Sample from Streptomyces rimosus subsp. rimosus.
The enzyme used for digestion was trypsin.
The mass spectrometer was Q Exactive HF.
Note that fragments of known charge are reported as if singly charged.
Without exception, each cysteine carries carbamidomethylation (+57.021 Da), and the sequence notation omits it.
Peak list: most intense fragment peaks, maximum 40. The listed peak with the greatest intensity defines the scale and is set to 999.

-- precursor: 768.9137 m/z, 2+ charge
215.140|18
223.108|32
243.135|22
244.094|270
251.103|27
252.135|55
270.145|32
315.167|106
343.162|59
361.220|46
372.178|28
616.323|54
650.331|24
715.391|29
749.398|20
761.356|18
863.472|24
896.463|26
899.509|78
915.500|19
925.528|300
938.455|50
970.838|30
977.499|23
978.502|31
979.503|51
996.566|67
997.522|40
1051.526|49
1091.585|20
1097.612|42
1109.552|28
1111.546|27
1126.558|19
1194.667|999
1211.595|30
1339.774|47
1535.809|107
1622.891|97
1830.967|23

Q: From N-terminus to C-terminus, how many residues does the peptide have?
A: Length: 15 residues.

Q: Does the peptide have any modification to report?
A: The answer is no.

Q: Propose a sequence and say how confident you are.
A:
1. DAGVPTAPLVSAPWR - confident, 99%

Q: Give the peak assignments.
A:
244.094: b3
252.135: int(PTA-H2O)
270.145: int(PTA)
315.167: a4
343.162: b4
616.323: y5
715.391: y6
925.528: y8
996.566: y9
1097.612: y10
1194.667: y11